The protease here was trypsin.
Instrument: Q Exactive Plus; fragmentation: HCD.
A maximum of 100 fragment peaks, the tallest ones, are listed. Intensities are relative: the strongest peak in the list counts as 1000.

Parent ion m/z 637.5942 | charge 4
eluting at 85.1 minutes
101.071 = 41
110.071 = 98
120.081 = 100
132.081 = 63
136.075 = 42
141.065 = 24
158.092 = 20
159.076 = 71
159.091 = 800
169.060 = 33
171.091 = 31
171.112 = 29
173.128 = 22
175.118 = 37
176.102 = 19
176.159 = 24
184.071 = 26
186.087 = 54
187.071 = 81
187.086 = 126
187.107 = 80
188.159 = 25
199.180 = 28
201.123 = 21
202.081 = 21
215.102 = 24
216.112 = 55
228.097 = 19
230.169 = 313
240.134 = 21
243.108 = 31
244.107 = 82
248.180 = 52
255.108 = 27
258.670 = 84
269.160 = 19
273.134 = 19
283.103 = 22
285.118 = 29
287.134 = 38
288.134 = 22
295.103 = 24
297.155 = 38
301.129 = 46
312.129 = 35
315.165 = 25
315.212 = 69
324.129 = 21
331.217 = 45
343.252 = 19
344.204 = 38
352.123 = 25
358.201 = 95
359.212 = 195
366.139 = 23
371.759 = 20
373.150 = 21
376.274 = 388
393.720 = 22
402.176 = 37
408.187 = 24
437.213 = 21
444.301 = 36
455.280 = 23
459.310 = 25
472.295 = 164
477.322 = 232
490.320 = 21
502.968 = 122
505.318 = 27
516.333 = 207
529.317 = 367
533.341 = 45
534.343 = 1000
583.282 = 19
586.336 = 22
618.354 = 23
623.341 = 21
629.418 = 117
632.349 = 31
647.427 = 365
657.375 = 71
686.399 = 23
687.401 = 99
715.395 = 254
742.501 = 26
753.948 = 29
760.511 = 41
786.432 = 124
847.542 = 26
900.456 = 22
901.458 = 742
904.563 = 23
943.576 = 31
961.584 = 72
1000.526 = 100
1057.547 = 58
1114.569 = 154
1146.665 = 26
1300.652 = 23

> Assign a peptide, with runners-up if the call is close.
[TMT6plex]-EIGWADVGGWTGQGGSILGTK[TMT6plex]
Confidence: very high

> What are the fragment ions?
534.343 (y3); 159.091 (immonium W); 901.458 (b6); 376.274 (y1); 529.317 (b3); 647.427 (y4); 230.169 (intact tag); 715.395 (b4); 477.322 (y2); 516.333 (y3-H2O); 359.212 (b1); 472.295 (b2); 1114.569 (b9); 786.432 (b5); 629.418 (y4-H2O); 1000.526 (b7); 687.401 (a4); 258.670 (y3-H2O 2+); 244.107 (internal GW); 187.071 (internal AD); 187.107 (internal DV-CO); 961.584 (y8); 159.076 (internal TG); 315.212 (y4-H2O 2+); 1057.547 (b8); 216.112 (internal GW-CO); 186.087 (internal GQ); 301.129 (internal GGW); 331.217 (a1); 760.511 (y5); 101.071 (immonium Q); 287.134 (internal TGQ); 402.176 (internal GGWT); 444.301 (a2); 243.108 (internal GQG); 943.576 (y8-H2O); 171.112 (internal IG); 847.542 (y6); 1146.665 (y10); 184.071 (internal GGS-H2O); 742.501 (y5-H2O); 459.310 (y2-H2O); 315.165 (internal GGSI); 215.102 (internal DV); 141.065 (internal TG-H2O); 1300.652 (b10); 904.563 (y7); 173.128 (internal SI-CO); 288.134 (internal WT); 373.150 (internal WAD); 201.123 (internal SI); 202.081 (internal GGS); 158.092 (internal GQ-CO)

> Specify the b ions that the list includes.
b1, b2, b3, b4, b5, b6, b7, b8, b9 and b10.

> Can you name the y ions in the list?
y1, y2, y3, y4, y5, y6, y7, y8 and y10.

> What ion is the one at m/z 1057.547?
The ion b8 accounts for m/z 1057.547: the first 8 residues (EIGWADVG), charge 1+.

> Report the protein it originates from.
ATP-dependent 6-phosphofructokinase, platelet type (Pfkp, Q9WUA3), residues 459 to 479.